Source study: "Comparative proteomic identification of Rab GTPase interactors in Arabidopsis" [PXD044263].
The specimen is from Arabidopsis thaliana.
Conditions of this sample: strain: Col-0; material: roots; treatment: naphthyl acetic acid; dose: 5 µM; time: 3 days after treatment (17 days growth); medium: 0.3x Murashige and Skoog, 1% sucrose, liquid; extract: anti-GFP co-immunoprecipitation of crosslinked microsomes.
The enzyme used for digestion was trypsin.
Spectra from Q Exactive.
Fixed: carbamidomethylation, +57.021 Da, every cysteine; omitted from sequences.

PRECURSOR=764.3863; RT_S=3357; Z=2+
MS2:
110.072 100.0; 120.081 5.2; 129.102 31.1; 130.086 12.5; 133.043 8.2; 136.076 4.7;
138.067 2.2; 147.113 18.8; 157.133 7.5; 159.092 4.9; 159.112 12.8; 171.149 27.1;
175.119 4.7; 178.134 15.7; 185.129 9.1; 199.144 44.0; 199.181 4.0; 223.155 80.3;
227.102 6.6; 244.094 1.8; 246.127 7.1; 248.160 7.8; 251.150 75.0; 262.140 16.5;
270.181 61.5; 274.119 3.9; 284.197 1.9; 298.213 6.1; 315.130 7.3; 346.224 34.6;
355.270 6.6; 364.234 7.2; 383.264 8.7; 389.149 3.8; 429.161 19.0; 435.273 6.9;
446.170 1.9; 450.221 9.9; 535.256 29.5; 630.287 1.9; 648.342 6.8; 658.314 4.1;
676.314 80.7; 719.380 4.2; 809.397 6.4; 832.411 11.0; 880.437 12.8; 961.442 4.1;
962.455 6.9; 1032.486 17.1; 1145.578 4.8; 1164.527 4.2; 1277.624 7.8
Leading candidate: HLLAMNEAICIDK (near certain, 99%)
PTMs: only the fixed ones; Bond coverage: 9 of 12; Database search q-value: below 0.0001; Observed mass: 1526.758 Da
Peak labels: 110.072 immonium H; 129.102 y(1)-18; 130.086 y(1)-17; 133.043 immonium C(cam); 147.113 y(1); 157.133 internal-LA-28; 185.129 internal-LA; 223.155 a(2); 244.094 internal-NE; 251.150 b(2); 262.140 y(2); 298.213 internal-LLA; 315.130 internal-NEA; 346.224 b(3)-18; 364.234 b(3); 389.149 internal-CID; 435.273 b(4); 446.170 internal-AMNE; 535.256 y(4); 648.342 y(5); 719.380 y(6); 809.397 b(7); 880.437 b(8); 962.455 y(8); 1164.527 y(10); 1277.624 y(11)